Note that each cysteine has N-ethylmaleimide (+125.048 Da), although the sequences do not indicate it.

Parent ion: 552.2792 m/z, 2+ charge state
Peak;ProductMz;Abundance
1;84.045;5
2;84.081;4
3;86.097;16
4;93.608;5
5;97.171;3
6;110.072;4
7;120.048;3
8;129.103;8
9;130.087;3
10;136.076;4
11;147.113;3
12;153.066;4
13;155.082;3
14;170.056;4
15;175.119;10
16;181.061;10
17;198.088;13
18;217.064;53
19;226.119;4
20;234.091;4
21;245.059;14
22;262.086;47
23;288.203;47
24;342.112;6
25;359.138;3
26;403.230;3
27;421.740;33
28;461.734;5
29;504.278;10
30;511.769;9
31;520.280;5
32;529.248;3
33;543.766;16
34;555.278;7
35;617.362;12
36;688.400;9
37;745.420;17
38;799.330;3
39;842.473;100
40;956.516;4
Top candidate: M(ox)NPGALTDLR - near certain, 99%
Formula: C45H78N14O16S
Precursor error: -0.2 ppm
Cleavages seen: 9 of 9
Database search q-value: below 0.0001
Residues whose order the peaks leave open: none
Annotated peaks:
y1: 175.12
y2: 288.20
y3: 403.23
y4: 504.28
y5: 617.36
y6: 688.40
y7: 745.42
y8: 842.47
y8^2: 421.74
y9: 956.52
b2: 262.09
b3: 359.14
b2-64: 198.09
b2-17: 245.06
b3-17: 342.11
b8-17: 799.33
a1: 120.05
a2: 234.09
precursor-64^2: 520.28
precursor-17^2: 543.77
internal PG: 155.08
internal PGA: 226.12
internal PGALTD: 555.28
Imm-L/I: 86.10

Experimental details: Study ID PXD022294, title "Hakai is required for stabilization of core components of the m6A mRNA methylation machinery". organism=Drosophila melanogaster. Sample conditions: strain: S2R+; material: cells; genotype: control knockdown (lacZ dsRNA). Enzyme used for proteolysis: trypsin. The mass spectrometer used was Q Exactive Plus, with HCD as the fragmentation method.